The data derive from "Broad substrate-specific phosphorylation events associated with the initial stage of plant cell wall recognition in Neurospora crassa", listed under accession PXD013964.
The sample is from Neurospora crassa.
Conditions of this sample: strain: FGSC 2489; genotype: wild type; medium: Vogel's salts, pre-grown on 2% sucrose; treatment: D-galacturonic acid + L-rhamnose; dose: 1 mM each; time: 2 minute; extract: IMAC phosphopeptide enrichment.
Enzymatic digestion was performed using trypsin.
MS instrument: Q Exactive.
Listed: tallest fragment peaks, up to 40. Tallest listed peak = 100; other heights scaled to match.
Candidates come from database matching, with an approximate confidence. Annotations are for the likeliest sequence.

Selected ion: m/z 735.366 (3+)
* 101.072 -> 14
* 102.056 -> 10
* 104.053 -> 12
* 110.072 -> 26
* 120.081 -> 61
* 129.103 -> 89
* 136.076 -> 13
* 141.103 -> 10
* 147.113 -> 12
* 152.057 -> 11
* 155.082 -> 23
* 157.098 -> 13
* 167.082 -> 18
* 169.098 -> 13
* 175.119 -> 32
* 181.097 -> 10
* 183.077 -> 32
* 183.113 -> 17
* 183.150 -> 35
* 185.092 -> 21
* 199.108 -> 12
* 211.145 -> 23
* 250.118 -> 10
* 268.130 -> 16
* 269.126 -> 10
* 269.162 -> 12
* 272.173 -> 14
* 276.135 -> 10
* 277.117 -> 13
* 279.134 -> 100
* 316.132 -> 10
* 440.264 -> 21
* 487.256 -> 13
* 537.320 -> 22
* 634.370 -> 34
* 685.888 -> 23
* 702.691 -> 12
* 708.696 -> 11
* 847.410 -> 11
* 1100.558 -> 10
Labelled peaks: [(279.134, "y(2)"), (183.113, "b(2)-NH3"), (269.162, "b(3)-H2O"), (847.410, "b(8)-H2O"), (702.691, "prec-H3PO4^3"), (316.132, "int. PSM"), (101.072, "immonium Q"), (104.053, "immonium M"), (120.081, "immonium F"), (136.076, "immonium Y")]
Candidates, best first: {"KASVAQIS(ph)LPSMLPTSFSPY": 0.30, "KAS(ph)VAQISLPSMLPTSFSPY": 0.15, "KASVAQISLPSMLPTSFS(ph)PY": 0.10, "something else": 0.45}